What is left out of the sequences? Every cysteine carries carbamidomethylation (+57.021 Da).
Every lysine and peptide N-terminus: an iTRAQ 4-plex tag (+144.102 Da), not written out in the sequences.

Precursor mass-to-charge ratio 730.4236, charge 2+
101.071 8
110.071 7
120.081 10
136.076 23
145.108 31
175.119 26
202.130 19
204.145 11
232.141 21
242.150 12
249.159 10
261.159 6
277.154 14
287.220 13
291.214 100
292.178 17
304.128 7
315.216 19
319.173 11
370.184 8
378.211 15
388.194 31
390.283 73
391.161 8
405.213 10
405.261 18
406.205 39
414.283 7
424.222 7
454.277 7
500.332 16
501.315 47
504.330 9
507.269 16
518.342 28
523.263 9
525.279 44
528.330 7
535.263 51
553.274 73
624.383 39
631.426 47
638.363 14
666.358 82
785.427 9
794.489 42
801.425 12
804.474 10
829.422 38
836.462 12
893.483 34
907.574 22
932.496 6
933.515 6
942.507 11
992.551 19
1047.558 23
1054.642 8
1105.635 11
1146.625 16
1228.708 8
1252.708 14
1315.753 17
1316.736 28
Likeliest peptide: SSSFLYLQVK
Confidence: confident
Mods: only the fixed ones
Formula: C63[13C]6H110N14[15N]2O18
Calculated mass: 1458.8326 Da
Precursor error: +0.0 ppm
Intensity explained: 69%
Bonds covered: 9 of 9
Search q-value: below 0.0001
Organism: Mus musculus
Annotated peaks:
101.071 8 immonium Q
110.071 7 ?
120.081 10 immonium F
136.076 23 immonium Y
145.108 31 tag ion
175.119 26 ?
202.130 19 ?
204.145 11 a1
232.141 21 b1
242.150 12 int. LQ
249.159 10 int. LY-CO
261.159 6 int. FL
277.154 14 int. LY
287.220 13 ?
291.214 100 y1
292.178 17 ?
304.128 7 ?
315.216 19 ?
319.173 11 b2
370.184 8 ?
378.211 15 a3
388.194 31 b3-H2O
390.283 73 y2
391.161 8 ?
405.213 10 int. YLQ
405.261 18 ?
406.205 39 b3
414.283 7 ?
424.222 7 int. FLY
454.277 7 ?
500.332 16 y3-H2O
501.315 47 y3-NH3
504.330 9 ?
507.269 16 ?
518.342 28 y3
523.263 9 ?
525.279 44 a4
528.330 7 ?
535.263 51 b4-H2O
553.274 73 b4
624.383 39 ?
631.426 47 y4
638.363 14 a5
666.358 82 b5
785.427 9 ?
794.489 42 y5
801.425 12 a6
804.474 10 ?
829.422 38 b6
836.462 12 ?
893.483 34 ?
907.574 22 y6
932.496 6 ?
933.515 6 ?
942.507 11 b7
992.551 19 ?
1047.558 23 ?
1054.642 8 y7
1105.635 11 ?
1146.625 16 ?
1228.708 8 y9
1252.708 14 ?
1315.753 17 ?
1316.736 28 ?

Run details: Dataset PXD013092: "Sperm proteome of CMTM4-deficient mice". The sample analysed here came from Mus musculus. Experimental condition: material: sperm; itraq mix: Cmtm4 knockout and wild type. Enzymatic digestion was performed using trypsin. The mass spectrometer was Q Exactive.